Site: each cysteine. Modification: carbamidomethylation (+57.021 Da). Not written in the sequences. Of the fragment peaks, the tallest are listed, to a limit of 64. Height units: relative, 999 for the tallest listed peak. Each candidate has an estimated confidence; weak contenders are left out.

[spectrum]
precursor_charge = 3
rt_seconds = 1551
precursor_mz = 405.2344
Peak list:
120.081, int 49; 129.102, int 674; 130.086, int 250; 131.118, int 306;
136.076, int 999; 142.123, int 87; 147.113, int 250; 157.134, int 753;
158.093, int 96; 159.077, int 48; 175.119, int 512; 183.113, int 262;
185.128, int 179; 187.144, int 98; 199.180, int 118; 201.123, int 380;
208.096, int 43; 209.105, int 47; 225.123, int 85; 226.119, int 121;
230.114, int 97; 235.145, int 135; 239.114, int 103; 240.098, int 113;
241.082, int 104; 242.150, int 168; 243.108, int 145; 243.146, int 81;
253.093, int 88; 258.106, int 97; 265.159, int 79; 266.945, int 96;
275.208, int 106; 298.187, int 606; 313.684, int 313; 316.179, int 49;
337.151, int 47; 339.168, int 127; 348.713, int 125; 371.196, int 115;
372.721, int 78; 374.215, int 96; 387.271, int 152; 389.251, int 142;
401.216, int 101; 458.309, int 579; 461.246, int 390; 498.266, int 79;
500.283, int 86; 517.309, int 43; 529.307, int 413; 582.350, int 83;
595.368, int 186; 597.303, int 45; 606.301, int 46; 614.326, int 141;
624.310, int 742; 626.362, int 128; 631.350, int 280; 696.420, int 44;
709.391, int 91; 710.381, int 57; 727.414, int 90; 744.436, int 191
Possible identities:
* LQEVLNQNKK (very strong)
Modified residues: none
Formula: C52H92N16O17
Theoretical neutral mass: 1212.6826 Da
Share of listed intensity explained: 22%
Protein: Aldehyde dehydrogenase (TDE_2512, Q73JU9)
Location: 34-43
Taxon: Treponema denticola
Observed mass: 1212.681 Da
Residues whose order the peaks leave open: L1-Q2
Interpreted peaks: [(129.102, "y1-H2O"), (130.086, "y1-NH3"), (147.113, "y1"), (225.123, "b2-NH3"), (242.150, "b2"), (275.208, "y2"), (316.179, "y5++"), (371.196, "b3"), (372.721, "y6++"), (389.251, "y3"), (500.283, "y4-NH3"), (517.309, "y4"), (614.326, "y5-NH3"), (631.350, "y5"), (727.414, "y6-NH3"), (744.436, "y6")]

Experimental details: The sample originates from Treponema denticola ATCC 35405. Sample conditions: strain: ATCC 35405. The digest was prepared with trypsin. For these measurements the instrument was Q Exactive.